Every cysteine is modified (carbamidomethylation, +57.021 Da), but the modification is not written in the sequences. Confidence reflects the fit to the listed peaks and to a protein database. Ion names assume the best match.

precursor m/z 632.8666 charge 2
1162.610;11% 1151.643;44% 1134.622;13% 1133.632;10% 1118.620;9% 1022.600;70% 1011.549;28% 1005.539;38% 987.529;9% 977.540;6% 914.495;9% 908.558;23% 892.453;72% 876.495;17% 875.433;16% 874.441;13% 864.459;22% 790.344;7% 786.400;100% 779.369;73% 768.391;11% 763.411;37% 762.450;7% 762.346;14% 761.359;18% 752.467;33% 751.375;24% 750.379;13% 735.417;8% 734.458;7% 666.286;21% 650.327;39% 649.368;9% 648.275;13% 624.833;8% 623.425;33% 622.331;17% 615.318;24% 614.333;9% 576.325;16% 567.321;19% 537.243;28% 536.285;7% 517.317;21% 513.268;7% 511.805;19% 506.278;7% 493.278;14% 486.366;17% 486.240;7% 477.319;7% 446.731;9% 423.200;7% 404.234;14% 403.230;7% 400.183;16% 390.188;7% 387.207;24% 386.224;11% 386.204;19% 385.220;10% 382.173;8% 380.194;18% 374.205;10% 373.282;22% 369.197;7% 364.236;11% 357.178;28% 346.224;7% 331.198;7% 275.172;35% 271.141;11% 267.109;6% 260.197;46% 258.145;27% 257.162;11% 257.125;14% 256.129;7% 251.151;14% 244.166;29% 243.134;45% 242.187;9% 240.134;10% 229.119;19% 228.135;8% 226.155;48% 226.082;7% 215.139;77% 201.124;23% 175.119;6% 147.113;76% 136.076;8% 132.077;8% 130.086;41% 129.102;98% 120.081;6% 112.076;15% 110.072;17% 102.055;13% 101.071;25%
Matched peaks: y1 +K (147.113), y2 +I (260.197), y3 +L (373.282), y4 +I (486.366), y8 (1022.600), y8++ (511.805), b2 +(+42.01)-LS (243.134), b6 (779.369), b6++ (390.188), b7 +I (892.453), b7++ (446.731), b8 +L (1005.539), b9 +I (1118.620), y1-H2O (129.102), y1-NH3 (130.086), y2-H2O (242.187), y6-H2O (763.411), b6-H2O (761.359), b6-NH3 (762.346), b7-H2O (874.441), b7-NH3 (875.433), b8-H2O (987.529), a2 (215.139), a6 (751.375), a7 (864.459), a8 (977.540), int(LKS(+79.97)Q) (537.243), Imm-Q (101.071)
Peptide call: (+42.01)-LSLKS(+79.97)QILIK
Assignment confidence: 99%
Alternative assignments: none
Molecular formula: C55H102N13O18P
Theoretical neutral mass: 1263.7203 Da
Explained intensity: 45%
Cleavages seen: 5 of 9

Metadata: Taxon: Borreliella burgdorferi. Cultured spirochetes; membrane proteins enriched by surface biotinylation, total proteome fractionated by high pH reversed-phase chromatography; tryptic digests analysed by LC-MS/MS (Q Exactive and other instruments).